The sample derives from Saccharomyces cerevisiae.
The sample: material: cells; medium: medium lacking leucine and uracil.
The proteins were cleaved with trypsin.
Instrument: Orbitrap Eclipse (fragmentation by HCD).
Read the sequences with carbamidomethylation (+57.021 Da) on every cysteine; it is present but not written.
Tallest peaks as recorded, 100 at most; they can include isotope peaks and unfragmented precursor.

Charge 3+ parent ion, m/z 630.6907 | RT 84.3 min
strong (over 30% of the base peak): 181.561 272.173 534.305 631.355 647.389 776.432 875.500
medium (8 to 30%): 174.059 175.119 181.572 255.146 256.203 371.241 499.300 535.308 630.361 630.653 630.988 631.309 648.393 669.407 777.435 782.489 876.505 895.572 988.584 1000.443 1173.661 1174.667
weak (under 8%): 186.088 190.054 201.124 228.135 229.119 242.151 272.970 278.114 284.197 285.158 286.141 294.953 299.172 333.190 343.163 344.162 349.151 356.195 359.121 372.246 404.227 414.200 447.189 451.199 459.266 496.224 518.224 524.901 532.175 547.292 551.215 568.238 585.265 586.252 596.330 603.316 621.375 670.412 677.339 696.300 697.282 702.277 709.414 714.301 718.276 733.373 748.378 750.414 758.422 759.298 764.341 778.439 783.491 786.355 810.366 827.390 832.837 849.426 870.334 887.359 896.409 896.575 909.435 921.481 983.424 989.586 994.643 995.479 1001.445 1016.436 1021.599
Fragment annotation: y1 +R (175.119), y2 +P (272.173), y3 +V (371.241), y4 +Q (499.300), y5 +K(ac) (669.407), y6 +I (782.489), y7 +L (895.572), y8 +V (994.643), b2 +YN (278.114), b3 +A (349.151), b4 +F (496.224), b8 (896.409), b9 +V (995.479), y2-NH3 (255.146), y3 iso1 (372.246), y5 iso1 (670.412), y6 iso1 (783.491), y7 iso1 (896.575)
Proposed peptides:
#1 YNAFIASEVLIK(ac)QVPR (prob. 99%)
Chemical formula: C88H140N22O24; Precursor mass error: +4.9 ppm; Share of listed intensity explained: 21%; Bond coverage: 11 of 15; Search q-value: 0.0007; Taxon: Saccharomyces cerevisiae; Measured neutral mass: 1889.050 Da